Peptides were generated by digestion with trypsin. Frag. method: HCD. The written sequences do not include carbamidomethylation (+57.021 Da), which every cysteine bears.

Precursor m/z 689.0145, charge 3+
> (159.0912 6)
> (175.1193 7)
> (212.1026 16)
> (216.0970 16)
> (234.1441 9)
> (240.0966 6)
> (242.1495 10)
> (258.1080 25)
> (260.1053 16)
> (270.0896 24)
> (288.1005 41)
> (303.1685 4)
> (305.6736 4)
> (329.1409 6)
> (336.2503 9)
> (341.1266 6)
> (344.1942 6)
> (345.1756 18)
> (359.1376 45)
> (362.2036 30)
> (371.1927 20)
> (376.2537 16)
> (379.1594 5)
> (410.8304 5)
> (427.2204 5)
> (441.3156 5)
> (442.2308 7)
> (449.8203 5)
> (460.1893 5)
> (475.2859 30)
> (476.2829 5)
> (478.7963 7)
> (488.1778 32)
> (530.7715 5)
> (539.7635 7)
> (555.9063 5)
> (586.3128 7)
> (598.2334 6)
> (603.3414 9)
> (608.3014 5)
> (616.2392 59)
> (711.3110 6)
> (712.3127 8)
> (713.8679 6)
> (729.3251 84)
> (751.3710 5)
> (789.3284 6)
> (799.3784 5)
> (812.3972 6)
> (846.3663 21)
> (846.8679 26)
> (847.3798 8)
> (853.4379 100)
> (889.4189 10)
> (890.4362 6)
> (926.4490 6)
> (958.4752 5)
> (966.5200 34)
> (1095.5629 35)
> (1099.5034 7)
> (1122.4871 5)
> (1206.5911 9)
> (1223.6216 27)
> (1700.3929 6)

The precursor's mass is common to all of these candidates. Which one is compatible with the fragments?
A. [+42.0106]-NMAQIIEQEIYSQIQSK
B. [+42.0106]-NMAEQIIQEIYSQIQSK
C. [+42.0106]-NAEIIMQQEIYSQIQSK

B, sequence [+42.0106]-NMAEQIIQEIYSQIQSK.

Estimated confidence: 0.99
Fragment matches: 216.0970 = int(SQ) | 234.1441 = y(2)+ | 240.0966 = int(EQ-H2O) | 242.1495 = int(QI) | 258.1080 = int(EQ) | 260.1053 = a(2)+ | 270.0896 = b(2)-H2O+ | 288.1005 = b(2)+ | 341.1266 = b(3)-H2O+ | 344.1942 = y(3)-H2O+ | 345.1756 = y(3)-NH3+ | 359.1376 = b(3)+ | 362.2036 = y(3)+ | 371.1927 = int(EQI) | 379.1594 = int(YSQ) | 427.2204 = y(7)++ | 442.2308 = int(AEQI) | 475.2859 = y(4)+ | 488.1778 = b(4)+ | 586.3128 = y(5)-NH3+ | 598.2334 = b(5)-H2O+ | 603.3414 = y(5)+ | 616.2392 = b(5)+ | 711.3110 = b(6)-H2O+ | 729.3251 = b(6)+ | 853.4379 = y(7)+ | 966.5200 = y(8)+ | 1095.5629 = y(9)+ | 1099.5034 = b(9)+ | 1206.5911 = y(10)-NH3+ | 1223.6216 = y(10)+